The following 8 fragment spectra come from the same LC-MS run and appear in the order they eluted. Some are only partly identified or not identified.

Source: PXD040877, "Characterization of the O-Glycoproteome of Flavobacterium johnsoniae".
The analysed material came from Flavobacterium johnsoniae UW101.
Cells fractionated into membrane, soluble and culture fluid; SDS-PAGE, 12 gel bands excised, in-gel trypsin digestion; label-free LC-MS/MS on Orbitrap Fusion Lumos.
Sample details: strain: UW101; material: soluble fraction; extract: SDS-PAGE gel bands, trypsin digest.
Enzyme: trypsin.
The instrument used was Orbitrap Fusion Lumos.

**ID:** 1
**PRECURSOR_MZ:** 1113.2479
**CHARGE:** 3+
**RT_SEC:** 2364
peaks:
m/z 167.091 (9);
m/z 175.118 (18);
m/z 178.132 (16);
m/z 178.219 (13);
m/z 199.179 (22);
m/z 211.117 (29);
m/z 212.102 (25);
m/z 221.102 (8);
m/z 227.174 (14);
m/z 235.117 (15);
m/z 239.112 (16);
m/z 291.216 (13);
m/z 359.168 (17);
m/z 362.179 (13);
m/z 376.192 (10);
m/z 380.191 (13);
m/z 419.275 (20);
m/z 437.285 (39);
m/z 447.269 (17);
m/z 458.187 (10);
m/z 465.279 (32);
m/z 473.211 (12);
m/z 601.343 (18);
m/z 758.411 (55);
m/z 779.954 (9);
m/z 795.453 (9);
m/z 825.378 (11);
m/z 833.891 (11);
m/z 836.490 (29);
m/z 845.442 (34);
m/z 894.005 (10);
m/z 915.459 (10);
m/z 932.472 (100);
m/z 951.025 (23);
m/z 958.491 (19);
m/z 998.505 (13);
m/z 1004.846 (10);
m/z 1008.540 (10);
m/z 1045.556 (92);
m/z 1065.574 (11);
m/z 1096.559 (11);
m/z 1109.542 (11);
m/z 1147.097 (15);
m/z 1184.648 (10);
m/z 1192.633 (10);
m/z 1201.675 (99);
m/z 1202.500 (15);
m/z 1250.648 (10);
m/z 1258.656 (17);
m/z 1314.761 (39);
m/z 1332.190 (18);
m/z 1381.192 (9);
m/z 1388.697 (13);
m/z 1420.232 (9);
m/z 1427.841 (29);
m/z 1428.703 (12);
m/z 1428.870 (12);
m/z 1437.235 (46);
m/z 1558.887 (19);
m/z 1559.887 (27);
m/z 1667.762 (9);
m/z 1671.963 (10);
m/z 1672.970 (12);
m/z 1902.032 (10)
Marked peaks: 175.118 (y1 +R) | 376.192 (y3 +NS) | 758.411 (y7) | 845.442 (y8 +S) | 932.472 (y9 +S) | 1045.556 (y10 +L) | 1201.675 (y11 +K[Dimethyl]) | 601.343 (y11^2) | 1314.761 (y12 +I) | 1427.841 (y13 +L) | 1558.887 (y14 +M) | 779.954 (y14^2) | 1671.963 (y15 +I) | 836.490 (y15^2) | 894.005 (y16^2 +D) | 951.025 (y17^2 +N) | 1008.540 (y18^2 +D) | 1388.697 (y25^2) | 1437.235 (y26^2 +P) | 227.174 (b2 +II) | 465.279 (b4 +TH) | 833.891 (b15^2) | 1147.097 (b20^2) | 359.168 (y3-NH3) | 1184.648 (y11-NH3) | 447.269 (b4-H2O) | 825.378 (b15-NH3^2) | 199.179 (a2) | 437.285 (a4) | 211.117 (internal TH-CO) | 212.102 (internal PN) | 221.102 (internal TH-H2O) | 235.117 (internal HP) | 239.112 (internal TH) | 458.187 (internal LDND) | 473.211 (internal PNFN) | 1559.887 (y14 M+1) | 1672.970 (y15 M+1)
Peptide call: IITHPNFNGNTLDNDIMLIK[Dimethyl]LSSPATLNSR (0.90)
Explained intensity: 76%
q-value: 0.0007
Protein's organism: Sus scrofa
Residues whose order the peaks leave open: T3-H4, N6-L12, P24-L27, N28-S29

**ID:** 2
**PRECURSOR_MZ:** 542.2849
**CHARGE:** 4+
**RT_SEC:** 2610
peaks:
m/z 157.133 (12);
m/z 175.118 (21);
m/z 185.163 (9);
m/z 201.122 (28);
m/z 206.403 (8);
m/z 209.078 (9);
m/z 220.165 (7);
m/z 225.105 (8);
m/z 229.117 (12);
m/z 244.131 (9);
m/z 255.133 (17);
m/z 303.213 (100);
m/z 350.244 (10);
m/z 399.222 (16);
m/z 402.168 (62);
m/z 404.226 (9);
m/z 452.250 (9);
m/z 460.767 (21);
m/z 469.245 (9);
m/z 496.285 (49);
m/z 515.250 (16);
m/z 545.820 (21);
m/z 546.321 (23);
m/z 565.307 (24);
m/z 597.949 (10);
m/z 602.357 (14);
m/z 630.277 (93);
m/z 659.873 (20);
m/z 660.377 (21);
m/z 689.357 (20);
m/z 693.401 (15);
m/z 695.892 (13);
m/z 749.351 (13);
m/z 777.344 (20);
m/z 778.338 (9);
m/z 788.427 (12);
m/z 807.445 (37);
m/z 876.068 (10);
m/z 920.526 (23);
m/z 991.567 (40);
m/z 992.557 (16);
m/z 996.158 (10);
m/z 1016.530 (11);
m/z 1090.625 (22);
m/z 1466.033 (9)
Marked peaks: 175.118 (y1 +R) | 303.213 (y2 +K) | 565.307 (y4 +FD) | 693.401 (y5 +K) | 807.445 (y6 +N) | 404.226 (y6^2) | 920.526 (y7 +L) | 460.767 (y7^2) | 991.567 (y8 +A) | 496.285 (y8^2) | 1090.625 (y9 +V) | 545.820 (y9^2) | 602.357 (y10^2 +L) | 659.873 (y11^2 +D) | 255.133 (b2 +[Delta:H(2)C(2)]-ID) | 402.168 (b3 +M[Oxidation]) | 515.250 (b4 +L) | 630.277 (b5 +D) | 777.344 (b6 +F) | 452.250 (y7-NH3^2) | 749.351 (a6) | 201.122 (internal LD-CO) | 229.117 (internal LD) | 399.222 (internal ADLV) | 546.321 (y9^2 M+1) | 660.377 (y11^2 M+1)
Peptide call: [Delta:H(2)C(2)]-IDM[Oxidation]LDFADLVALNKFDKR (0.90)
Explained intensity: 79%
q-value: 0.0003
Protein's organism: Flavobacterium johnsoniae
Residues whose order the peaks leave open: I1-D2, F15-D16

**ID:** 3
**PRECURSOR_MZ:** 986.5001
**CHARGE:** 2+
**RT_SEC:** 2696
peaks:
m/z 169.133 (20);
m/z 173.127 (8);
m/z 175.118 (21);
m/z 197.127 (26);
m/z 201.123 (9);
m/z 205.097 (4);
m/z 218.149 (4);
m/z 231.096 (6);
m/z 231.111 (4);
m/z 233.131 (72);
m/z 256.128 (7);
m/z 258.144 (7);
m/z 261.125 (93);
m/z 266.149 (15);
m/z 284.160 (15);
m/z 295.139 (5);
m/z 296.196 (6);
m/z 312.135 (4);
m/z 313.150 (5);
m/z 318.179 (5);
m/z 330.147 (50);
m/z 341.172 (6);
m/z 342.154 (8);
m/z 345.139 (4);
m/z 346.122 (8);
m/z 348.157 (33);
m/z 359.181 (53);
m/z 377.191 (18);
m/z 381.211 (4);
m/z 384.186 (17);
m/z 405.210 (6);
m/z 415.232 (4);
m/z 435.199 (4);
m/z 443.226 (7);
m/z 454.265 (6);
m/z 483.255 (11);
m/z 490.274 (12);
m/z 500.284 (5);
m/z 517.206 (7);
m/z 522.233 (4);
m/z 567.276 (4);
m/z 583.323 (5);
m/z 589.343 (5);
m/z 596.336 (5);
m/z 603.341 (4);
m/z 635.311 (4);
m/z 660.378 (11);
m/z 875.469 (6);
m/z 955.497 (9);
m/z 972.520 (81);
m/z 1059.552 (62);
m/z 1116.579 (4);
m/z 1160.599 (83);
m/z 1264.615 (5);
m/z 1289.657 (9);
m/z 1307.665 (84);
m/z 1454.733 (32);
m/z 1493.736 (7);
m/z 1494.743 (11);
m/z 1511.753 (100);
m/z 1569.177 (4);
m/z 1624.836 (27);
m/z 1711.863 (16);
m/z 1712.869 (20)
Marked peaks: 175.118 (y1 +R) | 377.191 (y2 +W[Oxidation]) | 490.274 (y3 +I) | 589.343 (y4 +V) | 660.378 (y5 +A) | 875.469 (y7 +SQ) | 972.520 (y8 +P) | 1059.552 (y9 +S) | 1160.599 (y10 +T) | 1307.665 (y11 +F) | 1454.733 (y12 +F) | 1511.753 (y13 +G) | 1624.836 (y14 +I) | 1711.863 (y15 +S) | 261.125 (b2 +M[Oxidation]L) | 348.157 (b3 +S) | 359.181 (y2-H2O) | 955.497 (y8-NH3) | 1289.657 (y11-H2O) | 1493.736 (y13-H2O) | 197.127 (b2-CH4SO) | 284.160 (b3-CH4SO) | 330.147 (b3-H2O) | 443.226 (b4-H2O) | 454.265 (b5-CH4SO) | 233.131 (a2) | 173.127 (internal LS-CO) | 201.123 (internal LS) | 205.097 (internal GF) | 258.144 (internal SIG) | 295.139 (internal PSQ-H2O) | 313.150 (internal PSQ) | 318.179 (internal IGF) | 384.186 (internal PSQA) | 405.210 (internal SIGF) | 415.232 (internal VIW[Oxidation]) | 483.255 (internal PSQAV) | 596.336 (internal PSQAVI) | 1494.743 (y13-H2O M+1) | 1712.869 (y15 M+1)
Peptide call: M[Oxidation]LSIGFFTSPSQAVIW[Oxidation]R (0.90)
Explained intensity: 88%
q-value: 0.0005
Protein's organism: Flavobacterium johnsoniae
Residues whose order the peaks leave open: M1-L2, S11-Q12

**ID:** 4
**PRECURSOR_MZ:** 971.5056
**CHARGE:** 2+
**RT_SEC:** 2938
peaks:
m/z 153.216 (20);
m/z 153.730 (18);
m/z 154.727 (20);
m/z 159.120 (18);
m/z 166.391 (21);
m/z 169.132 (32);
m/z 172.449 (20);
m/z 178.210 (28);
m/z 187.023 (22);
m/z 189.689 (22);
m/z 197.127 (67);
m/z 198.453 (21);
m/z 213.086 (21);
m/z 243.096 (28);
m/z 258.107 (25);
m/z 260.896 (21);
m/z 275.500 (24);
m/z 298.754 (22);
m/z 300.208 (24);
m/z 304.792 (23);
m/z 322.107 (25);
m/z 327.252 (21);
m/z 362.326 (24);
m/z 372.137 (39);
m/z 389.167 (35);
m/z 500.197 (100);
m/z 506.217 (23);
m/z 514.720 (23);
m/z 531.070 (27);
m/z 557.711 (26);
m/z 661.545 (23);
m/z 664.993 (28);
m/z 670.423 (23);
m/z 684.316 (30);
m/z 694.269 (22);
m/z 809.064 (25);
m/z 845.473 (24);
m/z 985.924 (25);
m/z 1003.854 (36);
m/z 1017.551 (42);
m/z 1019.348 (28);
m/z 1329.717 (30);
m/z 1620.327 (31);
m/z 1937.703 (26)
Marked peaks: 845.473 (y8) | 1017.551 (y10 +TA) | 1329.717 (y13 +AQI) | 243.096 (b2 +[Delta:H(2)C(2)]-TD) | 372.137 (b3 +E) | 500.197 (b4 +Q) | 684.316 (b6 +LA)
Peptide call: [Delta:H(2)C(2)]-TDEQLAQITAAVNELTAK (0.40); else something unlisted (0.60)

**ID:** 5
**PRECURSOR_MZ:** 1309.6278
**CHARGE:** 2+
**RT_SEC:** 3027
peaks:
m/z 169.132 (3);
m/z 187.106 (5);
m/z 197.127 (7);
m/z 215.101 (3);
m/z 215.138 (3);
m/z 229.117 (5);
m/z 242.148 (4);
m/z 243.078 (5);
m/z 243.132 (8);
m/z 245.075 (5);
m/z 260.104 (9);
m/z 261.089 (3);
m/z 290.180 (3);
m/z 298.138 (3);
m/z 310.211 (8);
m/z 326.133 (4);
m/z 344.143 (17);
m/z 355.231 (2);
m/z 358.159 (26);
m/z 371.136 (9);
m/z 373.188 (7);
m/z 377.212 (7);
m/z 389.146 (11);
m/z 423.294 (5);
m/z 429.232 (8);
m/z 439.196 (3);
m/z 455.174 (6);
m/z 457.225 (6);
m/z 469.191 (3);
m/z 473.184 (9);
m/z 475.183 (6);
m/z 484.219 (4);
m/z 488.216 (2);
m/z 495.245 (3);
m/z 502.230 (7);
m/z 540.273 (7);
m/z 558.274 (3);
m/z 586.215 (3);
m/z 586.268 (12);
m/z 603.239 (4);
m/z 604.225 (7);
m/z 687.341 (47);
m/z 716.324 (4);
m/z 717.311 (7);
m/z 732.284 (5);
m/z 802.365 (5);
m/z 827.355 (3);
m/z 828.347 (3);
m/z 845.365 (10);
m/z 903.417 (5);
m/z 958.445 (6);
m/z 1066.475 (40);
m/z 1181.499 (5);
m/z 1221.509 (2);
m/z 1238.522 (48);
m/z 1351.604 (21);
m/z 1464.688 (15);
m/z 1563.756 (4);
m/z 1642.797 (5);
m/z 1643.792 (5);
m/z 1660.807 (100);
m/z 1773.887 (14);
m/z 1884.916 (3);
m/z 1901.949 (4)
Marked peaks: 290.180 (y2 +SR[Dimethyl]) | 377.212 (y3 +S) | 540.273 (y4 +Y) | 687.341 (y5 +F) | 802.365 (y6 +D) | 903.417 (y7 +T) | 1066.475 (y8 +Y) | 1181.499 (y9 +D) | 1238.522 (y10 +G) | 1351.604 (y11 +I) | 1464.688 (y12 +L) | 1563.756 (y13 +V) | 1660.807 (y14 +P) | 1773.887 (y15 +L) | 1901.949 (y16 +Q) | 243.132 (b2 +IE) | 358.159 (b3 +D) | 457.225 (b4 +V) | 586.268 (b5 +E) | 717.311 (b6 +M) | 845.365 (b7 +Q) | 958.445 (b8 +L) | 1642.797 (y14-H2O) | 1643.792 (y14-NH3) | 1884.916 (y16-NH3) | 827.355 (b7-H2O) | 215.138 (a2) | 429.232 (a4) | 558.274 (a5) | 169.132 (internal PV-CO) | 187.106 (internal DV-CO) | 197.127 (internal PV) | 215.101 (internal DV) | 229.117 (internal VE) | 242.148 (internal QL) | 243.078 (internal EM-H2O) | 245.075 (internal ED) | 260.104 (internal MQ) | 261.089 (internal EM) | 310.211 (internal LPV) | 326.133 (internal EDV-H2O) | 344.143 (internal EDV) | 371.136 (internal EMQ-H2O) | 373.188 (internal MQL) | 389.146 (internal EMQ) | 423.294 (internal LPVL) | 473.184 (internal EDVE) | 475.183 (internal DVEM) | 488.216 (internal VEMQ) | 502.230 (internal EMQL)
Peptide call: IEDVEMQLPVLIGDYTDFYSSR[Dimethyl] (0.90)
Explained intensity: 92%
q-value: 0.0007
Protein's organism: Flavobacterium johnsoniae
Residues whose order the peaks leave open: I1-E2, S21-R22

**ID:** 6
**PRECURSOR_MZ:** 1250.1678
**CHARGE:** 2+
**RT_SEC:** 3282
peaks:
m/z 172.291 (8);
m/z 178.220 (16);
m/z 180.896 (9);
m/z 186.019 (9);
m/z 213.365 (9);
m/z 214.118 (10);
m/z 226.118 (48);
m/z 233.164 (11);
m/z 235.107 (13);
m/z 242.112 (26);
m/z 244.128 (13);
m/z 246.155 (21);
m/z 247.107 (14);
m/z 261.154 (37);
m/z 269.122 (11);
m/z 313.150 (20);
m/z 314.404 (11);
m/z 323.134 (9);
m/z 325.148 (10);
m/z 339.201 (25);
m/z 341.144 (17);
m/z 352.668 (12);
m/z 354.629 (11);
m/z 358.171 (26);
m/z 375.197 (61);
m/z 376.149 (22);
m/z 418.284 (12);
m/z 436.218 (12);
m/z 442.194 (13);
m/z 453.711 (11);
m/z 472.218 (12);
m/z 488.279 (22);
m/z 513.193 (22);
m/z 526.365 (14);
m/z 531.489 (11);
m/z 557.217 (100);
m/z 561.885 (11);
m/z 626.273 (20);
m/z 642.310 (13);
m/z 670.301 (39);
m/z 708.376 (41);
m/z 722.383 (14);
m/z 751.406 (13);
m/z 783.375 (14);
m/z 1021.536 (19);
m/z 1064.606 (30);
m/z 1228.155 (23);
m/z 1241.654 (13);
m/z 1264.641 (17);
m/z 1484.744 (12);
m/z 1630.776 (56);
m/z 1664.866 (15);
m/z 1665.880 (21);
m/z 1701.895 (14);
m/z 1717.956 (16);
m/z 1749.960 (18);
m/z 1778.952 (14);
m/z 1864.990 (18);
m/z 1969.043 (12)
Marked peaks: 261.154 (y2 +NK) | 375.197 (y3 +N) | 488.279 (y4 +I) | 722.383 (y6 +SF) | 242.112 (b2 +[Delta:H(2)C(2)]-TN) | 313.150 (b3 +A) | 442.194 (b4 +E) | 557.217 (b5 +D) | 670.301 (b6 +I) | 783.375 (b7 +I) | 1264.641 (b11) | 1664.866 (b15) | 1864.990 (b17 +LS) | 244.128 (y2-NH3) | 358.171 (y3-NH3) | 214.118 (a2) | 642.310 (a6) | 1241.654 (prec-NH3^2) | 1665.880 (b15 M+1)
Peptide call: [Delta:H(2)C(2)]-TNAEDIIPIRDLSSILSFINNK (0.90)
Explained intensity: 42%
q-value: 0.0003
Protein's organism: Flavobacterium johnsoniae
Residues whose order the peaks leave open: T1-N2, P8-D11, L12-I15, N21-K22

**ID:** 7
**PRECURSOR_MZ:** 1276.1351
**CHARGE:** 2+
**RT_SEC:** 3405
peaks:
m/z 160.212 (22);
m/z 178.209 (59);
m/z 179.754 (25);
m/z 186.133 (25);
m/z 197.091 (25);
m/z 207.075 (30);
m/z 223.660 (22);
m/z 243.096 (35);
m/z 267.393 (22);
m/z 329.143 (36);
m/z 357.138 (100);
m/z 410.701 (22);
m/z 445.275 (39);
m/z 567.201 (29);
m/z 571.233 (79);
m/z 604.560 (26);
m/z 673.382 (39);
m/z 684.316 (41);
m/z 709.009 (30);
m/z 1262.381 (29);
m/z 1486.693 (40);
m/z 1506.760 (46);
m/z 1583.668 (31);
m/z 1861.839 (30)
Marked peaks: 445.275 (y4) | 673.382 (y6 +DL) | 1506.760 (y13) | 243.096 (b2 +[Acetyl]-EA) | 357.138 (b3 +N) | 571.233 (b5 +VD) | 684.316 (b6 +L) | 329.143 (a3)
Peptide call: [Acetyl]-EANVDLFTLSNYENLLDLAVQK (0.40); else something unlisted (0.60)

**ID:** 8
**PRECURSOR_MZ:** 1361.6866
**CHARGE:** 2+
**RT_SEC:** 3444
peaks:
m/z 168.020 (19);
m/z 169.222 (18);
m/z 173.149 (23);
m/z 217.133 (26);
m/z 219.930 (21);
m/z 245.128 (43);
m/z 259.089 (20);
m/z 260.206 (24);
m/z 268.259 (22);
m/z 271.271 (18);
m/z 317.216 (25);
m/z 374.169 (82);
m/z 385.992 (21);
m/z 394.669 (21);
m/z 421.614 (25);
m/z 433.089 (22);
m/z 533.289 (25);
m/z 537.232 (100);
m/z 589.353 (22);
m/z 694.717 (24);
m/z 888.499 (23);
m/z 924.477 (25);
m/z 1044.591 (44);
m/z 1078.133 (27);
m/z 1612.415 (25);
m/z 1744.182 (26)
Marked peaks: 317.216 (y3 +GLK) | 533.289 (y5 +SE) | 888.499 (y8 +IEI) | 1044.591 (y10 +GV) | 245.128 (b2 +[Delta:H(2)C(2)]-AF) | 374.169 (b3 +E) | 537.232 (b4 +Y) | 217.133 (a2)
Peptide call: [Delta:H(2)C(2)]-AFEYVNQTDIASLEAGVIEISEGLK (0.40); else something unlisted (0.60)